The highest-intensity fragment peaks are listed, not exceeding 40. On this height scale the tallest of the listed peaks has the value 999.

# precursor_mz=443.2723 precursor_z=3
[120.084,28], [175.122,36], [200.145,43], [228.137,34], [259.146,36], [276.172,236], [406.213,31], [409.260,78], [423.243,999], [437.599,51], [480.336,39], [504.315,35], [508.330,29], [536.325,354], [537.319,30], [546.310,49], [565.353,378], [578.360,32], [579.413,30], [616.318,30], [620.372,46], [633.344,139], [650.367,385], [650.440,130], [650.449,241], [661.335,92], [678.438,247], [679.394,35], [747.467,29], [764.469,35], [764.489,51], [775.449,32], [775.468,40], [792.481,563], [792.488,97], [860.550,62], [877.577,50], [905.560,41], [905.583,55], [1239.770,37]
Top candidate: LNKKPPNITFR, 0.80
What each peak is:
120.084  imm. F
175.122  y1
200.145  a2
228.137  b2
406.213  y3-NH3
423.243  y3
437.599  prec-NH3^3+
536.325  y4
633.344  y5-NH3
650.367  y5
650.440  a6
678.438  b6
764.489  a7
775.449  b7-NH3
792.481  b7
877.577  a8
905.560  b8

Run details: The sample is from Chlamydomonas reinhardtii. The study develops a chemical proteomic method that uses the thiol-specific probe N-propargylmaleimide to label reactive cysteines and quantify site-specific cysteine reactivity. The material is wild-type Chlamydomonas reinhardtii cells grown to mid-log phase. The sample: strain: CC-2895 6145c mt-; genotype: wild type; material: cells; medium: Tris-acetate-phosphate (TAP); time: mid-log phase; treatment: N-propargylmaleimide labelling. Proteins were digested with trypsin. Mass spectrometer: TripleTOF 5600.